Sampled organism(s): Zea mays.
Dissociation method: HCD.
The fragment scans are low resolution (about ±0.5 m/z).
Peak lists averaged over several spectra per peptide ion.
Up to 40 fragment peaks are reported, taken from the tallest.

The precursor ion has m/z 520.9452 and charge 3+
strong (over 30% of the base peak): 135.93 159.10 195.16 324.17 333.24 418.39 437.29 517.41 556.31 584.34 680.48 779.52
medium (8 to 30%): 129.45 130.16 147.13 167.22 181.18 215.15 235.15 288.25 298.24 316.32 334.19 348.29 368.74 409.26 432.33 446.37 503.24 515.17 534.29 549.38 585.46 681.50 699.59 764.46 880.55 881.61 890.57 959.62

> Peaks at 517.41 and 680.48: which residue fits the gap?
The separation is 163.07, consistent with tyrosine (Y) at residue mass 163.06.

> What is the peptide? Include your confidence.
GHELFPTVYALWK 0.99

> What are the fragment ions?
147.13: y1; 333.24: y2; 446.37: y3; 517.41: y4; 680.48: y5; 779.52: y6; 880.55: y7; 195.16: b2; 324.17: b3; 437.29: b4; 584.34: b5; 130.16: y1-NH3; 316.32: y2-NH3; 959.62: y8-H2O; 764.46: b7-H2O; 549.38: b10-H2O++; 409.26: a4; 556.31: a5; 167.22: y2++ or a2; 515.17: precursor-H2O+++; 159.10: W immonium; 585.46: b5 M+1; 681.50: y5 M+1

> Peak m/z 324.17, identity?
The ion observed at m/z 324.17 is b3. It represents the first 3 residues (GHE), charge 1+.

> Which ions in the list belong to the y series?
y1, y2, y3, y4, y5, y6 and y7.

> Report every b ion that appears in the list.
b2, b3, b4 and b5.